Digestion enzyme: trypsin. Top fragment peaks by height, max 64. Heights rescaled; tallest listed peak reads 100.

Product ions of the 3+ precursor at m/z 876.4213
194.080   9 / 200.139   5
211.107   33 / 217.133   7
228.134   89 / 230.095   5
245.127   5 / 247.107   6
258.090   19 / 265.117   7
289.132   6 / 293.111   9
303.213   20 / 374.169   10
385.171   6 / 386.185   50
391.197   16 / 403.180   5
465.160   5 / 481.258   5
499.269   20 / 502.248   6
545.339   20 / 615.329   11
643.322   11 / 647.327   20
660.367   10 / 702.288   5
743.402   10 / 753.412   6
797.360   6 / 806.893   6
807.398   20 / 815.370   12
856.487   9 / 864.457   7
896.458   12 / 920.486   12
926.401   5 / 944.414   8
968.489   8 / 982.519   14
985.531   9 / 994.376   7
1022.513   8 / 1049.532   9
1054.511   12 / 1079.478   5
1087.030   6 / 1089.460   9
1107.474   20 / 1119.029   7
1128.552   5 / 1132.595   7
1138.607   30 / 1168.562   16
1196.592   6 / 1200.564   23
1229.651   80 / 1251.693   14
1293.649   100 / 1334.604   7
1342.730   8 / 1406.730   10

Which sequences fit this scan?
VQYEGDGSPC[Carbamidomethyl]KIPFEIM[Oxidation]DLEKR - 0.99

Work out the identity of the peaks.
200.14  a2
211.11  b2-NH3
217.13  int PF-CO
228.13  b2
230.10  int PC[Carbamidomethyl]-CO
245.13  int PF
258.09  int PC[Carbamidomethyl]
265.12  int YE-CO
289.13  int C[Carbamidomethyl]K
293.11  int YE
303.21  y2
374.17  b3-NH3
386.19  int PC[Carbamidomethyl]K
391.20  b3
465.16  int YEGD
499.27  int PC[Carbamidomethyl]KI
545.34  y4
615.33  y10-CH4SO²⁺
647.33  y10²⁺
660.37  y5
743.40  y6-CH4SO
807.40  y6
856.49  y7-CH4SO
864.46  y14-CH4SO²⁺
896.46  y14²⁺
920.49  y7
968.49  y16²⁺
985.53  y8-CH4SO
1022.51  y18-CH4SO²⁺
1049.53  y8
1054.51  y18²⁺
1087.03  y19-CH4SO²⁺
1119.03  y19²⁺
1132.60  y9-CH4SO
1168.56  y20-CH4SO²⁺
1196.59  y9
1200.56  y20²⁺
1229.65  y10-CH4SO
1293.65  y10
1334.60  b12
1342.73  y11-CH4SO
1406.73  y11

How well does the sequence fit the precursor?
Taking 876.4209 as the calculated m/z, the error equals +0.5 ppm.